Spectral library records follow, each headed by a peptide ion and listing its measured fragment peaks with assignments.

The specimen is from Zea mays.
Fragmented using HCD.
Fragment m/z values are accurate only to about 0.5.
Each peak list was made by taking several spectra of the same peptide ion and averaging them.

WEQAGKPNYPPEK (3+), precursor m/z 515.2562
#1 129.16 ... 999 y1-H2O
#2 130.12 ... 633
#3 132.14 ... 285
#4 136.11 ... 270 immonium Y
#5 143.09 ... 123
#6 147.05 ... 371 y1
#7 157.04 ... 154
#8 159.03 ... 934 immonium W
#9 159.99 ... 193
#10 170.00 ... 914
#11 171.04 ... 280
#12 173.15 ... 143
#13 175.05 ... 338
#14 185.08 ... 193
#15 186.06 ... 312
#16 187.04 ... 180
#17 199.11 ... 127
#18 200.04 ... 200
#19 212.08 ... 176
#20 216.03 ... 435
#21 225.11 ... 139
#22 240.06 ... 264
#23 246.13 ... 126
#24 256.00 ... 193
#25 257.04 ... 170
#26 258.10 ... 200 y2-H2O or b4++
#27 270.03 ... 164
#28 271.05 ... 201
#29 272.06 ... 125
#30 276.03 ... 121 y2
#31 285.04 ... 176
#32 288.10 ... 193 a2
#33 298.98 ... 162
#34 316.11 ... 148 b2
#35 342.09 ... 176
#36 369.11 ... 431
#37 373.19 ... 286 y3
#38 375.09 ... 210
#39 409.85 ... 171
#40 422.83 ... 206 y7++
#41 470.18 ... 912 y4
#42 471.16 ... 268 y4 isotope
#43 482.27 ... 225
#44 488.40 ... 188
#45 498.13 ... 124 b4-NH3
#46 503.34 ... 199
#47 506.18 ... 260
#48 507.89 ... 138
#49 509.41 ... 231 p-H2O+++
#50 550.75 ... 196 y10++
#51 574.20 ... 188
#52 597.20 ... 159
#53 606.04 ... 492
#54 606.90 ... 239
#55 615.20 ... 199 y5-H2O or y11++
#56 630.30 ... 140
#57 645.31 ... 245
#58 646.29 ... 134
#59 670.42 ... 219
#60 679.36 ... 225 y12++
#61 745.30 ... 215
#62 757.25 ... 246
#63 844.30 ... 654 y7
#64 845.29 ... 275 y7 isotope
Reliability: near certain, 99%